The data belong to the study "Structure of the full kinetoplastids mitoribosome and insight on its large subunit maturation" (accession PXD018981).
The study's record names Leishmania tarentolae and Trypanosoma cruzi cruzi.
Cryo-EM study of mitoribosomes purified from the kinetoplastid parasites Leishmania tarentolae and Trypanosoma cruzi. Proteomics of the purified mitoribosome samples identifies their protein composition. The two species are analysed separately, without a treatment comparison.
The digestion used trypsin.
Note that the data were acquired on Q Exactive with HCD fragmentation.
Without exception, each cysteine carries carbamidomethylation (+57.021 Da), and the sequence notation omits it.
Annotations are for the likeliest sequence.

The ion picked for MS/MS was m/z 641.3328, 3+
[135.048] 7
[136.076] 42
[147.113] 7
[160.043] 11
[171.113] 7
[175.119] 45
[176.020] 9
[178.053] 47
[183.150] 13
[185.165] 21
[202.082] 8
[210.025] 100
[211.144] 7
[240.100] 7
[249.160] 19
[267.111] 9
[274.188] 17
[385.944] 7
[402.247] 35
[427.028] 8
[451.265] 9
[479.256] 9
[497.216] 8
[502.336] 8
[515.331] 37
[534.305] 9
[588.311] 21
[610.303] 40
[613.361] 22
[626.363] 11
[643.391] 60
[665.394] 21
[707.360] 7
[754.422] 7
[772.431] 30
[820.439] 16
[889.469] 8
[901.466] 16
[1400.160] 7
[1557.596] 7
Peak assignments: 643.391: y5 | 175.119: y1 | 610.303: b5 | 515.331: y4 | 402.247: y3 | 772.431: y6 | 185.165: a2 | 274.188: y2 | 901.466: y7 | 820.439: b7 | 183.150: int(PI-CO) | 626.363: y5-NH3 | 479.256: b4 | 267.111: int(EH) | 451.265: a4 | 889.469: b8-H2O | 202.082: int(SN) | 497.216: int(VEHM) | 211.144: int(PI) | 754.422: y6-H2O | 707.360: b6
Call: LVEHMPISNEEQLQVR - almost certain, 99%
Modified residues: none; Error: +2.0 ppm; From protein: DUF4139 domain-containing protein (LtaPh_2922300, A0A640KLL7); Measured neutral mass: 1920.977 Da; Order not shown by the fragments: L1-H4, S8-N9